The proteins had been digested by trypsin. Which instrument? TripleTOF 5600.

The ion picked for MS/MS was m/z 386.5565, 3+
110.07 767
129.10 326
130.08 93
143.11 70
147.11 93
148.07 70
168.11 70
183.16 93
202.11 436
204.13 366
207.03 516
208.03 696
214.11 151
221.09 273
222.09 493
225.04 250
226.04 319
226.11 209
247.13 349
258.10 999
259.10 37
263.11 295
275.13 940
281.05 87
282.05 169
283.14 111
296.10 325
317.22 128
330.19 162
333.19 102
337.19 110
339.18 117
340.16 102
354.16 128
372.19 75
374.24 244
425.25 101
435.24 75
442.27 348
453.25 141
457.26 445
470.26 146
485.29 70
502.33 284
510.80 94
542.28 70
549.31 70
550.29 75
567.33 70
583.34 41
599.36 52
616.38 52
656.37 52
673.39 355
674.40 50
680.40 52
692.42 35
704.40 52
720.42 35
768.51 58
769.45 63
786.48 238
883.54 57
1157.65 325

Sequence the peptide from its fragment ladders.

From precursor m/z 386.5565 and charge 3+, the neutral mass comes to 1156.648 Da.

The y series goes from the C-terminus, and its starting value is water plus a proton (19.018):
y1 147.11: +128.09 = K
y2 204.13: +57.02 = G
y3 317.22: +113.09 = L/I
y4 374.24: +57.02 = G
y5 502.33: +128.09 = K
y6 616.38: +114.05 = N
y7 673.39: +57.01 = G
y8 786.48: +113.09 = L/I
y9 883.54: +97.06 = P
Step from the final y ion to the whole peptide (MH+): 274.11 = a gap consistent with H + H

b ions, from the N-terminus, starting at a proton (1.007):
b2 275.13: +274.12 = a gap consistent with H + H
b? 542.28: +267.15 = a stretch of undetermined residues

These singly charged ions give only part of the sequence: {274.12}PLGNKGLGK. L stands for leucine or isoleucine, which have the same mass.

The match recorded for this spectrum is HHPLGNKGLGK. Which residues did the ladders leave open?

HH weighs 274.118, for the gap of 274.12.
Peptide mass: 1156.647 Da (calculated).

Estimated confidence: very high, 99%
What each peak is: {"110.07": "immonium H", "129.10": "y1-18", "130.08": "y1-17", "147.11": "y1", "204.13": "y2", "247.13": "a2", "275.13": "b2", "317.22": "y3", "354.16": "b3-18", "374.24": "y4", "442.27": "y9^2", "502.33": "y5", "510.80": "y10^2", "542.28": "b5", "599.36": "y6-17", "616.38": "y6", "656.37": "y7-17", "673.39": "y7", "769.45": "y8-17", "786.48": "y8", "883.54": "y9", "1157.65": "precursor"}